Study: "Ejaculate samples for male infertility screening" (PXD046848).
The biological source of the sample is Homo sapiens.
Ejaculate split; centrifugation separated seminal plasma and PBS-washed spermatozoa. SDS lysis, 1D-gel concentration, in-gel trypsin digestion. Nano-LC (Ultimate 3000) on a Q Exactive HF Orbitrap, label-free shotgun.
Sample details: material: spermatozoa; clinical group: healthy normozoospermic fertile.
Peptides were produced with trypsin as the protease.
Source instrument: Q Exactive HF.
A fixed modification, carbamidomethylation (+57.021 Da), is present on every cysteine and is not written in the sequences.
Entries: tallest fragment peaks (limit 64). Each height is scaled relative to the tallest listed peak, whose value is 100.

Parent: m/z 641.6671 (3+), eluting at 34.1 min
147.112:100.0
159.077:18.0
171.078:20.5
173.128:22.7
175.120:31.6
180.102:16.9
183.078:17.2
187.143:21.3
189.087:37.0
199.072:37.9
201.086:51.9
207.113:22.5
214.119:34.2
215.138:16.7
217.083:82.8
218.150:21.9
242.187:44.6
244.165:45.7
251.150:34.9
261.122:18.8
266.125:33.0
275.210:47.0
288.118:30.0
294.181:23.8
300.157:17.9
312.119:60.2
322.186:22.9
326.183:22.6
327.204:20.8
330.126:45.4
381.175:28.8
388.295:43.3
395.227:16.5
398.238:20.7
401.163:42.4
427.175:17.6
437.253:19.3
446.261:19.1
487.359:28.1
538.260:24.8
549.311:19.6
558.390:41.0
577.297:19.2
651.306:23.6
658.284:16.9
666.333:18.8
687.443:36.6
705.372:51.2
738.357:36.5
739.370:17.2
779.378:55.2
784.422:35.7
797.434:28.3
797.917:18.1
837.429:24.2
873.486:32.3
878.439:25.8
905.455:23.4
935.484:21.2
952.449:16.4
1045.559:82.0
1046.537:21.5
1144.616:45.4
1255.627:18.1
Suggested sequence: (+42.01)-ASEALHQVGDGEEAVLKK, secure, 99%
Modified residues: acetylation on the N-terminus | Chemical formula: C82H135N23O30 | Matched intensity: 62% | Bonds covered: 15 of 17 | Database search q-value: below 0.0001 | Taxon: Homo sapiens | Neutral mass: 1921.979 Da | Order not shown by the fragments: G9-D10, G11-E12
Fragment annotation: 147.11 -> y1 | 183.08 -> b2-18 | 189.09 -> SE-28 internal | 199.07 -> SE-18 internal | 201.09 -> b2 | 217.08 -> SE internal | 242.19 -> LK internal | 251.15 -> LH internal | 266.13 -> HQ internal | 275.21 -> y2 | 288.12 -> SEA internal | 300.16 -> EAV internal | 312.12 -> b3-18 | 322.19 -> ALH internal | 330.13 -> b3 | 381.18 -> b7-18(2+) | 388.30 -> y3 | 401.16 -> b4 | 437.25 -> y8(2+) | 487.36 -> y4 | 558.39 -> y5 | 651.31 -> b6 | 687.44 -> y6 | 705.37 -> y13(2+) | 779.38 -> b7 | 797.43 -> y15(2+) | 878.44 -> b8 | 905.46 -> y17(2+) | 1045.56 -> y10 | 1144.62 -> y11